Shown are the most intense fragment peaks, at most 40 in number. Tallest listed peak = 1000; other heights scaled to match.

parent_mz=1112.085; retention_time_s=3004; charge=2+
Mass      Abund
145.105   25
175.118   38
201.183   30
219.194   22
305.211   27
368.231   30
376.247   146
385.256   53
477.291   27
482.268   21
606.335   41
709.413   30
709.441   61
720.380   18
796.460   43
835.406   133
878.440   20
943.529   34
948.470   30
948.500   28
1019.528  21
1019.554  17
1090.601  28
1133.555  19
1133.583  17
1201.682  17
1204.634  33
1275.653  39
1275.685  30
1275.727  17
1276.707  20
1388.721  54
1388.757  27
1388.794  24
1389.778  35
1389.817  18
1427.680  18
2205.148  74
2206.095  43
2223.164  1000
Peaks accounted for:
* 175.118 = y1 +R
* 385.256 = y3 +PI
* 709.441 = y6 +PLN
* 796.460 = y7 +S
* 943.529 = y8 +F
* 1090.601 = y9 +F
* 1204.634 = y10 +N
* 1275.685 = y11 +A
* 1388.757 = y12 +I
* 376.247 = b1 +(+304.21)-A
* 477.291 = b2 +T
* 606.335 = b3 +E
* 720.380 = b4 +N
* 835.406 = b5 +D
* 948.500 = b6 +I
* 1019.528 = b7 +A
* 1133.583 = b8 +N
* 1427.680 = b10 +FF
* 368.231 = y3-NH3
* 482.268 = y4-NH3
* 2223.164 = parent
* 305.211 = tag ion
Peptide: (+304.21)-ATENDIANFFSPLNPIR (confidence 99%)
Monoisotopic mass: 2222.1638 Da
Matched intensity: 78%
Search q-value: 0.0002
Source protein: RRM domain-containing protein (HNRNPH3, A0ABI7ZBL6)
Location: 206-222
Organism: Felis catus
Stretches of unproven order: P12-N14, P15-I16

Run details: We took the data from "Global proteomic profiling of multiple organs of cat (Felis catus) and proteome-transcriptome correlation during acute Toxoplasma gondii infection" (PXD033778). Taxon: Felis catus. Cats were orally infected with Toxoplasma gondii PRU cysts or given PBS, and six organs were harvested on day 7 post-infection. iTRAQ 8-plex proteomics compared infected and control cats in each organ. Peptides were produced with trypsin as the protease. Data were collected on TripleTOF 5600.